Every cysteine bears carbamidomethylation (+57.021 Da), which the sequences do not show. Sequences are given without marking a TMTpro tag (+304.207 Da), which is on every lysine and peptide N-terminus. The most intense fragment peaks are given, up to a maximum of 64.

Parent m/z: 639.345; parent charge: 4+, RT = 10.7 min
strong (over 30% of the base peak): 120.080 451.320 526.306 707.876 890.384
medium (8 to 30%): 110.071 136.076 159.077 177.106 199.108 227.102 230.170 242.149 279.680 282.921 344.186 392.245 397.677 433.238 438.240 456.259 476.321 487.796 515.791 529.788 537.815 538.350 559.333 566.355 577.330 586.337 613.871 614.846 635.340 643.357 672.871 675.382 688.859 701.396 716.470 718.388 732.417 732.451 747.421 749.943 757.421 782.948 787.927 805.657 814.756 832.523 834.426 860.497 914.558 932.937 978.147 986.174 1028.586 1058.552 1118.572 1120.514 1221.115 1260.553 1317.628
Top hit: MPHQLFIGGEFVDAEGAK
Confidence: probable
PTMs: only the fixed ones
Elemental formula: C104[13C]14H182N24[15N]4O32S
Theoretical neutral mass: 2553.3547 Da
Matched intensity: 29%
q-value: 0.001
Source protein: Cytosolic 10-formyltetrahydrofolate dehydrogenase (ALDH1L1, O75891)
Position in protein: 420-437
Organism: Homo sapiens
Measured neutral mass: 2553.351 Da
Peak identities: {"b_10++": 707.876, "imm F": 120.080, "y_1": 451.320, "b_5++": 456.259, "b_8++": 614.846, "imm H": 110.071, "b_7++": 586.337, "b_7-H2O++": 577.330, "b_9++": 643.357, "y_9++": 635.340, "b_6++": 529.788}

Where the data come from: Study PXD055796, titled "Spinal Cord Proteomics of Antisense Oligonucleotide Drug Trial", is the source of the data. Material from Homo sapiens was analysed. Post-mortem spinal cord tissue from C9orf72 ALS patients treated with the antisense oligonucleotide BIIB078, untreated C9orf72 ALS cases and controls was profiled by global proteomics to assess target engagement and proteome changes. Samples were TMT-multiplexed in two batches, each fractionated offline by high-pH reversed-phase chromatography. Sample conditions: run type: fraction series; material: spinal cord tissue; extract: high-pH reversed-phase peptide fraction; fraction: 05. Proteolysis was carried out with trypsin. Fragmentation: HCD; instrument: Orbitrap Astral.